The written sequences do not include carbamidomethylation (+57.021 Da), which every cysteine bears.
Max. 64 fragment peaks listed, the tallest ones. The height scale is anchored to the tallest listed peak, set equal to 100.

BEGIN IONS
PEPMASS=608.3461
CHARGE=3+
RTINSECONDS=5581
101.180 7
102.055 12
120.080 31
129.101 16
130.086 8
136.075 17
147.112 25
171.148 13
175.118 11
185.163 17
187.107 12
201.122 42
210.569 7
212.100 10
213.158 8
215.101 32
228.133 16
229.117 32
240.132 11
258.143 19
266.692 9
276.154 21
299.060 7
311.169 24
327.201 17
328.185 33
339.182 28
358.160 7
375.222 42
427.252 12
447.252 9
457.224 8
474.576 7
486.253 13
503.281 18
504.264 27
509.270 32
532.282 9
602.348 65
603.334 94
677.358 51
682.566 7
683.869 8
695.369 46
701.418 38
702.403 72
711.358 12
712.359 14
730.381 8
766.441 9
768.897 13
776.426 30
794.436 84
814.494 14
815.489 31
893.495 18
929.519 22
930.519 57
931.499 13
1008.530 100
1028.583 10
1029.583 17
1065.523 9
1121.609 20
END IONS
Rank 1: VPTPNVSVVDLVVQ[Deamidated]VEK
Certainty: 0.65
Alternatives: VPTPNVSVVDLVVQVEK picked at isotope +1, 0.25
The extra dalton could be deamidation or an isotope peak.
Protein match: Glyceraldehyde-3-phosphate dehydrogenase (AXG93_4577s1050, A0A176W4W7)
Species: Marchantia polymorpha
Interpreted peaks for the first candidate: imm. E = 102.055, y1-H2O = 129.101, y1-NH3 = 130.086, y1 = 147.112, int. LV-CO = 185.163, int. VS = 187.107, int. DL-CO = 201.122, int. PN = 212.100, int. LV = 213.158, int. VD = 215.101, int. DL = 229.117, y2-H2O = 258.143, y2 = 276.154, int. PNV = 311.169, int. VDL = 328.185, int. Q[Deamidated]VE = 358.160, y3 = 375.222, int. VVDL = 427.252, int. VQ[Deamidated]VE = 457.224, y4-H2O = 486.253, y4 = 504.264, b5 = 509.270, y5 = 603.334, b7-H2O = 677.358, b7 = 695.369, y6 = 702.403, a8 = 766.441, b8-H2O = 776.426, b8 = 794.436, y7 = 815.489, y8 = 930.519, b10 = 1008.530, y9 = 1029.583, b11 = 1121.609

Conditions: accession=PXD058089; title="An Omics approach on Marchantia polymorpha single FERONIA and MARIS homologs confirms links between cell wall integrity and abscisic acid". organism=Marchantia polymorpha. Conditions of this sample: run type: fraction series; material: thallus with rhizoids; pooled conditions: Tak-1, Tak-2, Mpfer-1, Mpmri-1; extract: strong cation exchange fractionation; fraction: SCX fraction 7. Digestion protease: trypsin. Spectra from Q Exactive Plus, fragmentation method HCD.